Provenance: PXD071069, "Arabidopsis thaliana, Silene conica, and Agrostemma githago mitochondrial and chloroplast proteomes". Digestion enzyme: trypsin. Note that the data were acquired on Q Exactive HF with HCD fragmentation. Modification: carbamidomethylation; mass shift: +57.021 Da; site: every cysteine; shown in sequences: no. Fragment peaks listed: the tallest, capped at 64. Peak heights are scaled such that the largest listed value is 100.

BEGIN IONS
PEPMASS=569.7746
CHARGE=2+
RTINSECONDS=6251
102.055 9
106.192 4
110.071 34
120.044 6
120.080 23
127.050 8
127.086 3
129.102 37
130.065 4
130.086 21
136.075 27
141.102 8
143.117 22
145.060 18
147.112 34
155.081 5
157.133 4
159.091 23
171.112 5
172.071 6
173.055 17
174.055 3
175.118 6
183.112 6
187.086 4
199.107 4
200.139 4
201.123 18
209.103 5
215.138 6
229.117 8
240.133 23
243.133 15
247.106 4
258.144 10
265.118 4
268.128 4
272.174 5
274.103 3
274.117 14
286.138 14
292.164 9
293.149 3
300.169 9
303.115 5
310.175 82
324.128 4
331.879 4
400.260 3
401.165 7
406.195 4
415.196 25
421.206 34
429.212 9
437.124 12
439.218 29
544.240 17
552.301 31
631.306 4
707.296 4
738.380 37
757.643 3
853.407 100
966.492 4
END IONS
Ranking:
- DGIDWLEYK [0.99]
Molecular formula: C53H75N11O17 | Precursor mass error: +0.4 ppm | Share of listed intensity explained: 76% | Bonds covered: 7 of 8 | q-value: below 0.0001 | Residues the ladder does not order: D1-G2
Fragment matches:
| m/z | ion |
|---|---|
| 102.055 | immonium E |
| 129.102 | y1-H2O |
| 130.086 | y1-NH3 |
| 136.075 | immonium Y |
| 143.117 | internal-GI-CO |
| 145.060 | a2 |
| 147.112 | y1 |
| 159.091 | immonium W |
| 171.112 | internal-GI |
| 173.055 | b2 |
| 201.123 | internal-ID-CO |
| 215.138 | internal-LE-CO |
| 229.117 | internal-ID |
| 243.133 | internal-LE |
| 258.144 | a3 |
| 268.128 | b3-H2O |
| 272.174 | internal-WL-CO |
| 286.138 | b3 |
| 292.164 | y2-H2O |
| 293.149 | y2-NH3 |
| 300.169 | internal-WL |
| 310.175 | y2 |
| 401.165 | b4 |
| 406.195 | internal-LEY |
| 415.196 | internal-IDW |
| 421.206 | y3-H2O |
| 429.212 | internal-WLE |
| 439.218 | y3 |
| 544.240 | internal-DWLE |
| 552.301 | y4 |
| 738.380 | y5 |
| 853.407 | y6 |
| 966.492 | y7 |